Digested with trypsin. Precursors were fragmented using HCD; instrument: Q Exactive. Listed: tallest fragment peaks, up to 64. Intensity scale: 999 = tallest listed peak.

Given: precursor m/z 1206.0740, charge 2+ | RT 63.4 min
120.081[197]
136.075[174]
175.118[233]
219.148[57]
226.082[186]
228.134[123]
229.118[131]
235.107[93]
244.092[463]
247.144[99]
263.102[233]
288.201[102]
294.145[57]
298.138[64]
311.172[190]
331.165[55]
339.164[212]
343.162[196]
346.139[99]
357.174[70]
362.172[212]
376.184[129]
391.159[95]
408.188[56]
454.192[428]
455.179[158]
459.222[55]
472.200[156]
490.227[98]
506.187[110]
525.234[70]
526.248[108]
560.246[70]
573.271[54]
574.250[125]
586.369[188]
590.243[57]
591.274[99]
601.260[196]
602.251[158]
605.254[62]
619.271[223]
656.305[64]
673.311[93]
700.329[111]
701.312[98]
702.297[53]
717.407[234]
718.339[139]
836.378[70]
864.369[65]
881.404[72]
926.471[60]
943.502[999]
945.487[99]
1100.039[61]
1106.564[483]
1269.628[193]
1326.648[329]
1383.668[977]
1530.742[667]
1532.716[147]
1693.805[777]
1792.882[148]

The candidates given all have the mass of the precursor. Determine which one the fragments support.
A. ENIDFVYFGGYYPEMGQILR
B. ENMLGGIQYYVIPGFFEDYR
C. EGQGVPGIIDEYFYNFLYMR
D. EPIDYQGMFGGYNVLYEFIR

Pick A, ENIDFVYFGGYYPEMGQILR.

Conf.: 0.99
Annotated peaks: 175.12 y1; 288.20 y2; 586.37 y5; 717.41 y6; 943.50 y8; 1106.56 y9; 1269.63 y10; 1326.65 y11; 1383.67 y12; 1530.74 y13; 1693.81 y14; 1792.88 y15; 244.09 b2; 357.17 b3; 472.20 b4; 619.27 b5; 718.34 b6; 881.40 b7; 926.47 y8-NH3; 226.08 b2-H2O; 339.16 b3-H2O; 454.19 b4-H2O; 455.18 b4-NH3; 601.26 b5-H2O; 700.33 b6-H2O; 701.31 b6-NH3; 864.37 b7-NH3; 591.27 a5; 219.15 FV-CO internal; 228.13 NI internal; 229.12 ID internal; 235.11 DF-CO internal; 247.14 FV internal; 263.10 DF internal; 343.16 NID internal; 362.17 DFV internal; 376.18 IDF internal; 490.23 NIDF internal; 525.23 DFVY internal; 656.31 PEMGQI internal; 120.08 imm(F); 136.08 imm(Y)